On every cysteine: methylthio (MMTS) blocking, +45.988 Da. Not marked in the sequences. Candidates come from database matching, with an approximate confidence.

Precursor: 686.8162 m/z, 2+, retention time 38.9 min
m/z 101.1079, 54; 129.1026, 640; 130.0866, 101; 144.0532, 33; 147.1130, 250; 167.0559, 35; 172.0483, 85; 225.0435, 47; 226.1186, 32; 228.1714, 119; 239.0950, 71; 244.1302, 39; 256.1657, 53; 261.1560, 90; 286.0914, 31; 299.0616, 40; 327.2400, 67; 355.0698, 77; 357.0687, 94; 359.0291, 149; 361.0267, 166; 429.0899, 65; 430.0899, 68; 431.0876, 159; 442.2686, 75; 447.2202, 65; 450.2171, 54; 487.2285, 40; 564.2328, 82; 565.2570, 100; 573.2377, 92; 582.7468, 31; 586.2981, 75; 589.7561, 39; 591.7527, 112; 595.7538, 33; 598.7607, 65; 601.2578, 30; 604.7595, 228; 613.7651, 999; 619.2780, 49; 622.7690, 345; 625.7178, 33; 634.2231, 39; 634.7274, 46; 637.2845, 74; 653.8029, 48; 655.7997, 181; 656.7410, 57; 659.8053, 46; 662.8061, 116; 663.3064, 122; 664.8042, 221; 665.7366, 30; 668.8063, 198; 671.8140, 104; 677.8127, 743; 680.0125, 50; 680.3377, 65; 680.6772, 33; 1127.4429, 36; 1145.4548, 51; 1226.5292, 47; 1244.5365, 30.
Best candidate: VKVDNISESTDK and a calcium ion in place of two protons (+37.947 Da), position not fixed by the fragments - 0.90
Protein: PHD finger protein 3 (PHF3, Q92576) | Position in protein: 1525-1536 | Observed mass: 1371.618 Da
Peak identities:
imm. K 101.1079
y1-H2O 129.1026
y1-NH3 130.0866
y1 147.1130
b2 228.1714
y2-H2O 244.1302
b3 327.2400
b4 442.2686
y4 450.2171
y10-H2O++ 564.2328
y10++ 573.2377
b11-H2O++ 604.7595
b11++ 613.7651
y11++ 637.2845
parent-H2O++ 677.8127
b11 1226.5292

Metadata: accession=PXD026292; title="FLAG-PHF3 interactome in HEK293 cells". Sampled organism(s): Homo sapiens. Recorded for this sample: strain: HEK293T; material: cells (anti-FLAG immunoprecipitate); time: 48 h after transfection. Enzyme: trypsin. MS2 spectra: HCD, acquired on Q Exactive.